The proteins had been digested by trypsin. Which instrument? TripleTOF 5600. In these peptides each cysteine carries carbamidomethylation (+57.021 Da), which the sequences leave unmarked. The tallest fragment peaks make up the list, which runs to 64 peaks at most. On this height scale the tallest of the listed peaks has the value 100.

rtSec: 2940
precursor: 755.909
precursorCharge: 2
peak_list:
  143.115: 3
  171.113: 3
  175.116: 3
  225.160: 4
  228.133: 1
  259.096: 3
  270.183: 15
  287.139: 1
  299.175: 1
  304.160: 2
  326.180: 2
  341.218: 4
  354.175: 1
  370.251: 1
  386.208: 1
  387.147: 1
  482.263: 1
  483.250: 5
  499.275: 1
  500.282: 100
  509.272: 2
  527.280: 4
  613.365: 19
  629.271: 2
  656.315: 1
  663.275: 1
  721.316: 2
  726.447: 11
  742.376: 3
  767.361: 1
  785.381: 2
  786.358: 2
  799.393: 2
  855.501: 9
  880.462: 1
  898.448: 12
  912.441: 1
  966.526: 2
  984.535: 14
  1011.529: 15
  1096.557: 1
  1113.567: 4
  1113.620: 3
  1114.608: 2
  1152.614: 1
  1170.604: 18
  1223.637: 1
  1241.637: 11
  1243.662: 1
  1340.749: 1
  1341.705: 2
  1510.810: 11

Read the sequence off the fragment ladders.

The neutral mass is 1509.803 Da for the 2+ precursor at m/z 755.909.

Starting from water plus a proton (19.018), the y series reads from the C-terminus:
y1 175.116: +156.098 = R
y2 304.160: +129.044 = E
y4 500.282: +196.122 = maybe P + V; order not shown
y5 613.365: +113.083 = L/I
y6 726.447: +113.082 = L/I
y7 855.501: +129.054 = E
y8 984.535: +129.034 = E
y9 1113.567: +129.032 = E
y10 1170.604: +57.037 = G
y11 1241.637: +71.033 = A
Beyond the last y ion, up to the whole peptide (MH+): 269.17 = maybe L/I + R; order not shown

b ions in order from the N-terminus, measured from a proton (1.007):
b2 171.113: +170.106 = maybe A + V, or G + L/I; order not shown
b3 270.183: +99.070 = V
b4 341.218: +71.035 = A
b? 527.280: +186.062 = maybe W, or A + D, or E + G; order not shown
b? 656.315: +129.035 = E
b? 898.448: +242.133 = maybe E + L/I, or K + N; order not shown
b? 1011.529: +113.081 = L/I

Together the steps give <170.106>VAGEEELL<196.122>ER, with each open stretch written as its mass. Leu and Ile weigh the same, so both are written L.

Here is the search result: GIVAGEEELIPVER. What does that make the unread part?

170.106 = GI (calculated 170.106)
196.122 = PV (calculated 196.121)
Its calculated mass is 1509.804 Da, and the precursor gives 1509.803.

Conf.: 0.99
Identified fragments: {"y4": 500.282, "y5": 613.365, "y10": 1170.604, "b10": 1011.529, "b3": 270.183, "y8": 984.535, "b9": 898.448, "prec": 1510.810, "y11": 1241.637, "y6": 726.447, "y7": 855.501, "y4-NH3": 483.250, "y9": 1113.567, "b6": 527.280, "b4": 341.218, "b2": 171.113, "a2": 143.115, "y1": 175.116, "b8": 785.381, "b6-H2O": 509.272, "y2": 304.160, "y8-H2O": 966.526, "y3-NH3": 386.208, "int(AGEE)": 387.147, "y2-NH3": 287.139, "y4-H2O": 482.263, "b8-H2O": 767.361, "b7": 656.315, "int(VAG)": 228.133, "y9-NH3": 1096.557, "y11-H2O": 1223.637}